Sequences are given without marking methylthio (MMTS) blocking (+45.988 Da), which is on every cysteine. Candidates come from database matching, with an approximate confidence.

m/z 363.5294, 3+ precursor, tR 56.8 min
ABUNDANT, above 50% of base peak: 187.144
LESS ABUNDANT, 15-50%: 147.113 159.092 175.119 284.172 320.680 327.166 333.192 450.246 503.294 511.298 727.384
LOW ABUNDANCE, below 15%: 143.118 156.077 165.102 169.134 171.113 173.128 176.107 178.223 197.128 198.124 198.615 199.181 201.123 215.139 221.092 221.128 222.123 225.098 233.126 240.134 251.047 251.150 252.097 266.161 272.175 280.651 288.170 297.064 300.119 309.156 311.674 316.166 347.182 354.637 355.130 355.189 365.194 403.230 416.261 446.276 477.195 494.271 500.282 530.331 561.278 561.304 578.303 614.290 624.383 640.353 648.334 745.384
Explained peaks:
m/z 147.113: y1 +K
m/z 333.192: y2 +W
m/z 446.276: y3 +L
m/z 561.304: y4 +D
m/z 648.334: y5 +S
m/z 745.384: y6 +P
m/z 221.128: b4(2+)
m/z 316.166: y2-17
m/z 727.384: y6-18
m/z 240.134: b2-17
m/z 327.166: b3-17
m/z 300.119: internal-PSD
m/z 159.092: immonium W
Leading candidate: QKSPSDLWK
ID confidence: almost certain, 99%
Elemental formula: C49H77N13O15 | Calculated mass: 1087.5662 Da | Share of listed intensity explained: 22% | Bond coverage: 6 of 8 | Source protein: DNA topoisomerase 2-alpha (Top2a, Q01320) | Neutral mass: 1087.566 Da

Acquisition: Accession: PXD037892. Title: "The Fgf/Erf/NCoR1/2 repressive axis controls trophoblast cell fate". Species of origin: Mus musculus. Anti-FLAG M2 co-immunoprecipitation from nuclear extracts of Tbl1x-3xFlag trophoblast stem cells; on-bead trypsin/LysC digestion; nano RSLC coupled to Orbitrap Fusion Lumos or Q Exactive HF. Sample details: strain: TSGFP trophoblast stem cell line; material: trophoblast stem cells; genotype: Tbl1x-3xFlag overexpression; treatment: PD0325901; dose: 3 µM; extract: anti-FLAG co-immunoprecipitation of nuclear extract, on-bead digest; method: Orbitrap Fusion Lumos. Protease used: trypsin. Fragmentation = HCD.